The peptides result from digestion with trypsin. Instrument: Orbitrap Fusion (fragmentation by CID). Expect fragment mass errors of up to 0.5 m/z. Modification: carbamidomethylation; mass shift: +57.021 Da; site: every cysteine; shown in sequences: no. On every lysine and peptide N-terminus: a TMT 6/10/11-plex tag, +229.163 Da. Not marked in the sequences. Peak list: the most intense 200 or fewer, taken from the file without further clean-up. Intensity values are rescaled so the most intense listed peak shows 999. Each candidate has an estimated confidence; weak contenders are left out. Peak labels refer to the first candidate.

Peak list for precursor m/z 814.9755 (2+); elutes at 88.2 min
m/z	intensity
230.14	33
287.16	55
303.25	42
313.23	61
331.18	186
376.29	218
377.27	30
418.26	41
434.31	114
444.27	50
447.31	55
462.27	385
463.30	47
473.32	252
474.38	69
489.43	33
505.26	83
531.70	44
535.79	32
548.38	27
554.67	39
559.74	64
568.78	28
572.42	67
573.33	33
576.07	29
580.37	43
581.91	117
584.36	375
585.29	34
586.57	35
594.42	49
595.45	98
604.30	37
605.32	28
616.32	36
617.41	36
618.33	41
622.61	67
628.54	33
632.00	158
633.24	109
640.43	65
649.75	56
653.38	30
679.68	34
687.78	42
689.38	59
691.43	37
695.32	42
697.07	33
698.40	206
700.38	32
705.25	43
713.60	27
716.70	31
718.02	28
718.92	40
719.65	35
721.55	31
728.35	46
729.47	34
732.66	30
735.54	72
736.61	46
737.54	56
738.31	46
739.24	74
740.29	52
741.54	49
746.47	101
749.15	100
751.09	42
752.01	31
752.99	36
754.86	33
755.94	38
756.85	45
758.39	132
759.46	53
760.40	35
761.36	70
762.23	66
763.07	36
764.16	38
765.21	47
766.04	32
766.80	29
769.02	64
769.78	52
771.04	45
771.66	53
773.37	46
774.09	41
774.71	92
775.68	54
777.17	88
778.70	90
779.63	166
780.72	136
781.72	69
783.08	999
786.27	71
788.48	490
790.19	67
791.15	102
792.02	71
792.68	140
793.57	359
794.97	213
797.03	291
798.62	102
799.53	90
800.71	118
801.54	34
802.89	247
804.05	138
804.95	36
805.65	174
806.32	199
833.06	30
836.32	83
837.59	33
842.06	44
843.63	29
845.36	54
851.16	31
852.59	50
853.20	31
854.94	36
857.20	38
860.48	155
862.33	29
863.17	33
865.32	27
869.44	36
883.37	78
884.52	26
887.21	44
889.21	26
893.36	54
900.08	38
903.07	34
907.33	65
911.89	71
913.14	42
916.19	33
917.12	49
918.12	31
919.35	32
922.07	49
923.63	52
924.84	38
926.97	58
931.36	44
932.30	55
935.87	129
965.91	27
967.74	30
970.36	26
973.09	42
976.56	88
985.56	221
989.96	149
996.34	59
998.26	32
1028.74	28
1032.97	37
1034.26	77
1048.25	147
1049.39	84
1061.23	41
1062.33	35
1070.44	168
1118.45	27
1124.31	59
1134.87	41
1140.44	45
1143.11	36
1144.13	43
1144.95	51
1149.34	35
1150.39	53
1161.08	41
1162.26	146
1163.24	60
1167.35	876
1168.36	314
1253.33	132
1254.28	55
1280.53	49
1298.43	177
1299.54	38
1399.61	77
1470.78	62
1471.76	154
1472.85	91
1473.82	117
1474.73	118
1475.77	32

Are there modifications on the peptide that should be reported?
No reportable modification.

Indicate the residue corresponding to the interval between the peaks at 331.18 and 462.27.
Gap 131.09: methionine (M), residue mass 131.04.

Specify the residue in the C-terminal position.
K, lysine.

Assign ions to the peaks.
  1167.35 y8
  462.27 b2
  584.36 y8²⁺
  1168.36 y8 isotope
  376.29 y1
  331.18 b1
  1070.44 y7
  860.48 y5
  434.31 a2
  746.47 y4
  505.26 y2
  883.37 b6
  444.27 b2-H2O
  463.30 b2 isotope
  303.25 a1
  377.27 y1 isotope
  884.52 b6 isotope

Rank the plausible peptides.
1. TMPPINLQEK [99%]

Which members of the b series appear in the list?
b1, b2 and b6.

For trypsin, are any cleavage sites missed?
None present.

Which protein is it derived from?
Enhancer of mRNA-decapping protein 4 (EDC4, Q6P2E9), residues 68 to 77.

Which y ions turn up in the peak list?
y1, y2, y4, y5, y7 and y8.